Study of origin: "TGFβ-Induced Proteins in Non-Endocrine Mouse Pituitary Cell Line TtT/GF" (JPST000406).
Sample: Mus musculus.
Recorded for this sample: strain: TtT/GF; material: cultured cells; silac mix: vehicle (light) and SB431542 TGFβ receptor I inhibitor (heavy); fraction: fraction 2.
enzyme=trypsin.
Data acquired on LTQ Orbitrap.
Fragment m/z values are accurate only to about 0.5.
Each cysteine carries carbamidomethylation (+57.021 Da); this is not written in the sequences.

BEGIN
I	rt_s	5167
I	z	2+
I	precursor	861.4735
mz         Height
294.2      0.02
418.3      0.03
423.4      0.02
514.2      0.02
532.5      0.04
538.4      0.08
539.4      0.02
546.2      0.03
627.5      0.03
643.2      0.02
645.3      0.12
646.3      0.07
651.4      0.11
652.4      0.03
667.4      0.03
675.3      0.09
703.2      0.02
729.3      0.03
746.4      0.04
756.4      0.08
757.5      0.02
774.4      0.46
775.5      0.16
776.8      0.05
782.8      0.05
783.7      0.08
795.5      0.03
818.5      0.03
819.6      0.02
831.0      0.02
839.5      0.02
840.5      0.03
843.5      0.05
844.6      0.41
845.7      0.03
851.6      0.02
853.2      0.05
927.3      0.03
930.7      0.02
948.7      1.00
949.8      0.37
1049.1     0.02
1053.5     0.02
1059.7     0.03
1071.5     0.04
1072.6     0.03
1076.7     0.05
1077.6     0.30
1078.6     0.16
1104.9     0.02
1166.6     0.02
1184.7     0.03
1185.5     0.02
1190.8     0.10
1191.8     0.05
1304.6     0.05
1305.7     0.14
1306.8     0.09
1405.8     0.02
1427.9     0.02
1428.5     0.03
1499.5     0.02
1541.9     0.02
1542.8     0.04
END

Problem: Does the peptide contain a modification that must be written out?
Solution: Yes, modified as follows: a heavy SILAC label on R15.

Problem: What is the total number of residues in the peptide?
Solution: 15 amino acid residues.

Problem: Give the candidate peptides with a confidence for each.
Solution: AVFVDLEPTVIDEIR[+6.0201]
Certainty: almost certain

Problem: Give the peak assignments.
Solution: 294.2 y2, 423.4 y3, 514.2 b5-H2O, 532.5 b5, 538.4 y4, 627.5 b6-H2O, 645.3 b6, 646.3 b6 13C, 651.4 y5, 652.4 y5 13C, 703.2 y12^2, 746.4 a7, 756.4 b7-H2O, 757.5 b7-H2O 13C, 774.4 b7, 775.5 b7 13C, 843.5 a8, 948.7 y8, 949.8 y8 13C, 1053.5 b10-H2O, 1059.7 y9-H2O, 1071.5 b10, 1072.6 b10 13C, 1077.6 y9, 1078.6 y9 13C, 1166.6 b11-H2O, 1184.7 b11, 1185.5 b11 13C, 1190.8 y10, 1191.8 y10 13C, 1305.7 y11, 1306.8 y11 13C, 1541.9 b14